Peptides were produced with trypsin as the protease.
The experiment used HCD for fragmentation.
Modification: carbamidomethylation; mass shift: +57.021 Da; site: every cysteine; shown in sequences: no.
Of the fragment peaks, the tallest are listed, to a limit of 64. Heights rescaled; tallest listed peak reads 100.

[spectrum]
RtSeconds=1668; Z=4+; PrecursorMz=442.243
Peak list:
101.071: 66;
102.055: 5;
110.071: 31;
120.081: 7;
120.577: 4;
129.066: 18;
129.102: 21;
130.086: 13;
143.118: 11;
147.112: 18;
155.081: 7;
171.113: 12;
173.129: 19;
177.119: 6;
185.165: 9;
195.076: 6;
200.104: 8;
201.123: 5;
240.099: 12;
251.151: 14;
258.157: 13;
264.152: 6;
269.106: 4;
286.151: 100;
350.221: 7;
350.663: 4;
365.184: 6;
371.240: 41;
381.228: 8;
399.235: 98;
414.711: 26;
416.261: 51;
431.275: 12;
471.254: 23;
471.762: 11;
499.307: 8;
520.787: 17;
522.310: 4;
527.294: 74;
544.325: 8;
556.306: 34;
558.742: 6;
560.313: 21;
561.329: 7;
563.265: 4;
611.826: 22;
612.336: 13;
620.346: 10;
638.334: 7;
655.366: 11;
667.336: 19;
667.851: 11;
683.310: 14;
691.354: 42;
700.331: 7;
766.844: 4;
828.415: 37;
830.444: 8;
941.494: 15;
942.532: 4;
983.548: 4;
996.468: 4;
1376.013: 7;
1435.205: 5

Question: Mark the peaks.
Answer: imm(Q) at 101.071, imm(E) at 102.055, imm(H) at 110.071, y1-H2O at 129.102, y1-NH3 at 130.086, int. AV-CO at 143.118, y1 at 147.112, int. AV at 171.113, int. QA at 200.104, int. LH at 251.151, a2 at 258.157, b4^2+ at 264.152, int. HM at 269.106, b2 at 286.151, int. VLH at 350.221, a3 at 371.240, b3-H2O at 381.228, b3 at 399.235, y6^2+ at 414.711, y3 at 431.275, y7^2+ at 471.254, y8^2+ at 520.787, b4 at 527.294, y9^2+ at 556.306, y4 at 560.313, y10-NH3^2+ at 611.826, b5-NH3 at 638.334, y5 at 691.354, y6 at 828.415, y7 at 941.494

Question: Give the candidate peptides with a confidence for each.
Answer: RELQQAVLHMEQRK
Probability: 99%

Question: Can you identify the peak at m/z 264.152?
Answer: At m/z 264.152: b4^2+, corresponding to the first 4 residues (RELQ), charge 2+.